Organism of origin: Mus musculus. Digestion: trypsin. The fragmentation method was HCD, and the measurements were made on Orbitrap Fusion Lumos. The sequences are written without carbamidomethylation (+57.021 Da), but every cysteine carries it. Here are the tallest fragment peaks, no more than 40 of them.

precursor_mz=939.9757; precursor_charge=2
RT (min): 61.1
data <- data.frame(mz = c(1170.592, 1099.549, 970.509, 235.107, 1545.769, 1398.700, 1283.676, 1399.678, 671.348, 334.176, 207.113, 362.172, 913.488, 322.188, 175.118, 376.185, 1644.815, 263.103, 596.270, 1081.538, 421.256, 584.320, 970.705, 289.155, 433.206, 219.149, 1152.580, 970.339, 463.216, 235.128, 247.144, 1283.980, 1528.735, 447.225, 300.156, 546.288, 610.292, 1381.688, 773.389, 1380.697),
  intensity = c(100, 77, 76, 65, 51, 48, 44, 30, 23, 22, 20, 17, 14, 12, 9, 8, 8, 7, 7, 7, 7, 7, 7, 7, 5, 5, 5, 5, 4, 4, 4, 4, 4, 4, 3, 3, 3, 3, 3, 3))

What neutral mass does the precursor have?
1877.937 Da [(m/z − 1.00728) × 2].

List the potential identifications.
{"YAVFDLAEGK(gg)SYVFR": "99%"}

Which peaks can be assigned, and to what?
y1 at 175.118 | y2 at 322.188 | y3 at 421.256 | y4 at 584.320 | y5 at 671.348 | y6 at 913.488 | y7 at 970.509 | y8 at 1099.549 | y9 at 1170.592 | y10 at 1283.676 | y11 at 1398.700 | y12 at 1545.769 | y12(2+) at 773.389 | b2 at 235.107 | b3 at 334.176 | b5 at 596.270 | y8-H2O at 1081.538 | y9-H2O at 1152.580 | y11-H2O at 1380.697 | y11-NH3 at 1381.688 | y12-NH3 at 1528.735 | a2 at 207.113 | int(VF-CO) at 219.149 | int(VF) at 247.144 | int(FD) at 263.103 | int(DLA) at 300.156 | int(VFD) at 362.172 | int(FDL) at 376.185 | int(AVFD) at 433.206 | int(FDLA) at 447.225

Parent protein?
Myomesin 2 (Myom2, Q14BI5), residues 570 to 584.

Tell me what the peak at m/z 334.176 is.
You are looking at b3 at m/z 334.176, which corresponds to the first 3 residues (YAV), charge 1+.

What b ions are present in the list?
b2, b3 and b5.

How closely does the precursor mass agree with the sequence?
The calculated m/z is 939.9729, so the error is +3.0 ppm.